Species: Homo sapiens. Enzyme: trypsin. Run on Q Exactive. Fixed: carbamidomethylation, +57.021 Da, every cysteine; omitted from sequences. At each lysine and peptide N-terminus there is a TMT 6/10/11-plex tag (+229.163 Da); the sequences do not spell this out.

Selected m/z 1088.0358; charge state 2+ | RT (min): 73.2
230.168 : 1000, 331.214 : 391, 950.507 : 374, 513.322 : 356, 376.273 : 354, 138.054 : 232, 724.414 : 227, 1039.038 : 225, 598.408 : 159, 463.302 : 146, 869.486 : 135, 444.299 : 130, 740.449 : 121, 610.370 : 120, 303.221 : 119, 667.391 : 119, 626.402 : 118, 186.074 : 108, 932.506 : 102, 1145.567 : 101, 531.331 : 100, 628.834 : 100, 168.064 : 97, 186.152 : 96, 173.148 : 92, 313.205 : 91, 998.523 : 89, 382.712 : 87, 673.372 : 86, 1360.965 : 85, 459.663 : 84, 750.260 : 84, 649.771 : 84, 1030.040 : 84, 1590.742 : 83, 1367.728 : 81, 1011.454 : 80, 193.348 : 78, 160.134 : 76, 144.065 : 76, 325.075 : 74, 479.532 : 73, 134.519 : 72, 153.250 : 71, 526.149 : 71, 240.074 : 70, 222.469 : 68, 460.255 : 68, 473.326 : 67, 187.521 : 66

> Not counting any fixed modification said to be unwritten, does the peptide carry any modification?
Yes, the peptide bears phosphorylation on S3.

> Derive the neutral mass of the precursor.
From (m/z − 1.00728) × 2 we get 2174.057 Da.

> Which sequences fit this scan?
- TLS[+79.9663]INEEEPEGGFSK [0.99]

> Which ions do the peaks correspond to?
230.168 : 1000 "intact tag", 331.214 : 391 "b1", 950.507 : 374 "y7", 513.322 : 356 "b3-98", 376.273 : 354 "y1", 138.054 : 232 "unassigned", 724.414 : 227 "y5", 1039.038 : 225 "precursor-98^2", 598.408 : 159 "unassigned", 463.302 : 146 "y2", 869.486 : 135 "b6-98", 444.299 : 130 "b2", 740.449 : 121 "b5-98", 610.370 : 120 "y3", 303.221 : 119 "a1", 667.391 : 119 "y4", 626.402 : 118 "b4-98", 186.074 : 108 "unassigned", 932.506 : 102 "unassigned", 1145.567 : 101 "unassigned", 531.331 : 100 "unassigned", 628.834 : 100 "unassigned", 168.064 : 97 "unassigned", 186.152 : 96 "unassigned", 173.148 : 92 "unassigned", 313.205 : 91 "unassigned", 998.523 : 89 "b7-98", 382.712 : 87 "unassigned", 673.372 : 86 "unassigned", 1360.965 : 85 "unassigned", 459.663 : 84 "unassigned", 750.260 : 84 "unassigned", 649.771 : 84 "unassigned", 1030.040 : 84 "unassigned", 1590.742 : 83 "unassigned", 1367.728 : 81 "unassigned", 1011.454 : 80 "unassigned", 193.348 : 78 "unassigned", 160.134 : 76 "unassigned", 144.065 : 76 "unassigned", 325.075 : 74 "unassigned", 479.532 : 73 "unassigned", 134.519 : 72 "unassigned", 153.250 : 71 "unassigned", 526.149 : 71 "unassigned", 240.074 : 70 "unassigned", 222.469 : 68 "unassigned", 460.255 : 68 "unassigned", 473.326 : 67 "unassigned", 187.521 : 66 "unassigned"

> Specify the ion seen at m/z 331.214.
m/z 331.214 corresponds to b1, i.e. the first residue (T), charge 1+.

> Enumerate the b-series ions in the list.
b1 and b2.